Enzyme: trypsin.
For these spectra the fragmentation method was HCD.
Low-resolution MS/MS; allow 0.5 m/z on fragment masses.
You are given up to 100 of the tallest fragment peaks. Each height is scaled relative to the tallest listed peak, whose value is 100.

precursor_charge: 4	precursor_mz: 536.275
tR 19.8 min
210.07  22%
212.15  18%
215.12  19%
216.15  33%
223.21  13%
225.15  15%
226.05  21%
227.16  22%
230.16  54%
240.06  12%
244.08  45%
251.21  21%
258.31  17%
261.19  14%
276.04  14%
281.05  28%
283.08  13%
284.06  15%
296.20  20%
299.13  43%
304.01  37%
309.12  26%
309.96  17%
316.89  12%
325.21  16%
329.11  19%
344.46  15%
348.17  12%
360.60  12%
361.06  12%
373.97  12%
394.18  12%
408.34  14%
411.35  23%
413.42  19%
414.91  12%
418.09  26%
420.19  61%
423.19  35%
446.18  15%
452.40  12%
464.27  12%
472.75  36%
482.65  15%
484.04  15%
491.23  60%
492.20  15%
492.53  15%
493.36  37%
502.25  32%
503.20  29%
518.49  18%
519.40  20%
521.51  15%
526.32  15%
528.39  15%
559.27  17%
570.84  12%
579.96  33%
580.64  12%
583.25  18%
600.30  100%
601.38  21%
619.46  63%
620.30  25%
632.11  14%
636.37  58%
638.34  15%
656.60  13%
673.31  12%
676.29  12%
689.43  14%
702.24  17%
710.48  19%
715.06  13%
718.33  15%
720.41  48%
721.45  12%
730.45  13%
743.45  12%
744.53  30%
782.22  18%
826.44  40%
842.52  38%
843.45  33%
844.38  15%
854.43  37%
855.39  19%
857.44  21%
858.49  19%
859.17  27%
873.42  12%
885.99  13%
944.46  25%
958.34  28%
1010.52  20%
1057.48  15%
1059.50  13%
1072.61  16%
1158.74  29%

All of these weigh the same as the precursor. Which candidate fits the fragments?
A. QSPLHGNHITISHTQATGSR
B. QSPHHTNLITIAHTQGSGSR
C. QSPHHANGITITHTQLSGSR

Answer: A (QSPLHGNHITISHTQATGSR).

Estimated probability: 99%
Fragment matches: b2 at 216.15, b3-NH3 at 296.20, y4 at 420.19, y9^2 at 472.75, y5 at 491.23, y5+i at 492.20, y11^2 at 579.96, b11^2 at 600.30, y6 at 619.46, y12^2 at 636.37, y7 at 720.41, y7+i at 721.45, b15^2 at 826.44, y8 at 857.44, y16^2 at 859.17, y9 at 944.46, y10 at 1057.48, y11 at 1158.74